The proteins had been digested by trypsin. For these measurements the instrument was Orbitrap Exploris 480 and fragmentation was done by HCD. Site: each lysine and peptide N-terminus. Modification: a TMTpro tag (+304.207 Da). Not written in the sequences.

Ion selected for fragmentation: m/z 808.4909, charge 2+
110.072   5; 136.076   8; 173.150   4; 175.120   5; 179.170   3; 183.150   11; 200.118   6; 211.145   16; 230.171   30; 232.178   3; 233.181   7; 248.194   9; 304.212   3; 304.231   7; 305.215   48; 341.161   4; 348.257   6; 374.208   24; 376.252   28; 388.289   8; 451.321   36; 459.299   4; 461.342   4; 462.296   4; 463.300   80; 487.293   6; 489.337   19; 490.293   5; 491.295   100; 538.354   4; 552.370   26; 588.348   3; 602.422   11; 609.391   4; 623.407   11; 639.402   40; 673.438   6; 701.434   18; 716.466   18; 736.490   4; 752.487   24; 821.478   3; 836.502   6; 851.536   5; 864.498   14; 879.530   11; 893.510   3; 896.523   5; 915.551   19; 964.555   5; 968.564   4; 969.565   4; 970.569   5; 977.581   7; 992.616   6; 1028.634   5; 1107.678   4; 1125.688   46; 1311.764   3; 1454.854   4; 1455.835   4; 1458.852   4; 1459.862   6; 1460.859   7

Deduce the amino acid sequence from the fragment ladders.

The 2+ precursor at m/z 808.4909 corresponds to a neutral mass of 1614.967 Da.

Here is the y series, read from the C-terminus and starting from water plus a proton (19.018):
y1 451.321: +432.303 = K(+304.21)
y2 552.370: +101.049 = T
y3 639.402: +87.032 = S
y4 752.487: +113.085 = L/I
y5 915.551: +163.064 = Y
y6 1028.634: +113.083 = L/I
y7 1125.688: +97.054 = P
Difference between MH+ and the last y ion: 490.29 = W with the terminal +304.21

The b series is read from the N-terminus and starts from a proton (1.007):
b1 491.295: +490.288 = W with the terminal +304.21
b2 588.348: +97.053 = P
b3 701.434: +113.086 = L/I
b4 864.498: +163.064 = Y
b5 977.581: +113.083 = L/I
Going from the last b ion to the whole peptide (MH+ minus water): 620.38 = a gap, left open

Calculated mass 1614.963 Da; matched peptide WPLYLSTK. The ladders do not distinguish L from I.

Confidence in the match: firm
Peak identities: {"y_1": 451.321, "y_2": 552.370, "y_3": 639.402, "y_4": 752.487, "y_5": 915.551, "y_6": 1028.634, "y_7": 1125.688, "b_1": 491.295, "b_2": 588.348, "b_3": 701.434, "b_4": 864.498, "b_5": 977.581, "y_7-H2O": 1107.678, "a_1": 463.300, "a_3": 673.438, "a_4": 836.502, "int. PL-CO": 183.150, "int. PL": 211.145, "int. PLY": 374.208, "int. PLYL": 487.293, "imm. Y": 136.076, "cleaved tag": 305.215}